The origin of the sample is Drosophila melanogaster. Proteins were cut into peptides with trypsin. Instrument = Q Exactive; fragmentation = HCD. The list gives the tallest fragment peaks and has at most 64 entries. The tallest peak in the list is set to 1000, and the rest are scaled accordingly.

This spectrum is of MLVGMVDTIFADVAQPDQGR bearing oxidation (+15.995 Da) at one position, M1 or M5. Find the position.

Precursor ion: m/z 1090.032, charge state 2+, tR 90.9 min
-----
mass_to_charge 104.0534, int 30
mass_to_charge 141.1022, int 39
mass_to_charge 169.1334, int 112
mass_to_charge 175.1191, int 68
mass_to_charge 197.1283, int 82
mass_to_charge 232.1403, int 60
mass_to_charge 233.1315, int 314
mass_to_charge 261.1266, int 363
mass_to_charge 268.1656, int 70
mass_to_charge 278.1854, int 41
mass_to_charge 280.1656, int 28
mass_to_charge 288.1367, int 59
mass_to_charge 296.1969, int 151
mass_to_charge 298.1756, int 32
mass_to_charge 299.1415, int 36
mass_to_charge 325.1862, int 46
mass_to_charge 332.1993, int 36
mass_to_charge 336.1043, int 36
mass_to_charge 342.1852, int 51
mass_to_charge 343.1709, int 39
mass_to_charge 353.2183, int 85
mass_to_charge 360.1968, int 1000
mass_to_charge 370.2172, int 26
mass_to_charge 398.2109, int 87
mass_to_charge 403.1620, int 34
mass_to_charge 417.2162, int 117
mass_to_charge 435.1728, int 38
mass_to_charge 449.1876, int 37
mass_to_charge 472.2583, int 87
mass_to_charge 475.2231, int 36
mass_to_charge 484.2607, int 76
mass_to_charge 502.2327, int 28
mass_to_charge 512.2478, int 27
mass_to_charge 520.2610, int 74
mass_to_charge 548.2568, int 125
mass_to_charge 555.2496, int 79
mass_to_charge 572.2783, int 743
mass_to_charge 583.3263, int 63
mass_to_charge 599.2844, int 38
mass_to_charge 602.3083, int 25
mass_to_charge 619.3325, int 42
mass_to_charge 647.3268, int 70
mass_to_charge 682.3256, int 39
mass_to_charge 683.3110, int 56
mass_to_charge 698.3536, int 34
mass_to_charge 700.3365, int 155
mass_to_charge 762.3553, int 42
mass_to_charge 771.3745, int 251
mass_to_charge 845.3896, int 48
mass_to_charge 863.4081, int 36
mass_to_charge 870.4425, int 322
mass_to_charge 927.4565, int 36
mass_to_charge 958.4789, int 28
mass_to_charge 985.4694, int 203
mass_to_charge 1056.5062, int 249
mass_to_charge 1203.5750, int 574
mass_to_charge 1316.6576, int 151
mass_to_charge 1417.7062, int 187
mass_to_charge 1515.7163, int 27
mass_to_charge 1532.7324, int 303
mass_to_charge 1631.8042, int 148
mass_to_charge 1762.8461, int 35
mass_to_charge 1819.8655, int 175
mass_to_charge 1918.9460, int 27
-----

The peptide is M(ox)LVGMVDTIFADVAQPDQGR; the site is M1. b2+ at 261.1266, b4+ at 417.2162 and y16+ at 1762.8461 can be matched with the modification on M1, but not with it on M5.

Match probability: 0.99
Fragment ions: immonium M 104.0534, y1+ 175.1191, b2-CH4SO+ 197.1283, y2+ 232.1403, a2+ 233.1315, b2+ 261.1266, internal VGM 288.1367, b3-CH4SO+ 296.1969, a3+ 332.1993, b3-H2O+ 342.1852, y3-NH3+ 343.1709, b4-CH4SO+ 353.2183, b3+ 360.1968, internal GMVD 403.1620, b4+ 417.2162, y4+ 475.2231, b5-CH4SO+ 484.2607, a5+ 520.2610, b5+ 548.2568, y5-NH3+ 555.2496, y5+ 572.2783, b6-CH4SO+ 583.3263, a6+ 619.3325, b6+ 647.3268, y6-H2O+ 682.3256, y6-NH3+ 683.3110, b7-CH4SO+ 698.3536, y6+ 700.3365, b7+ 762.3553, y7+ 771.3745, b8-H2O+ 845.3896, b8+ 863.4081, y8+ 870.4425, b9-H2O+ 958.4789, y9+ 985.4694, y10+ 1056.5062, y11+ 1203.5750, y12+ 1316.6576, y13+ 1417.7062, y14-NH3+ 1515.7163, y14+ 1532.7324, y15+ 1631.8042, y16+ 1762.8461, b17+ 1819.8655, y18+ 1918.9460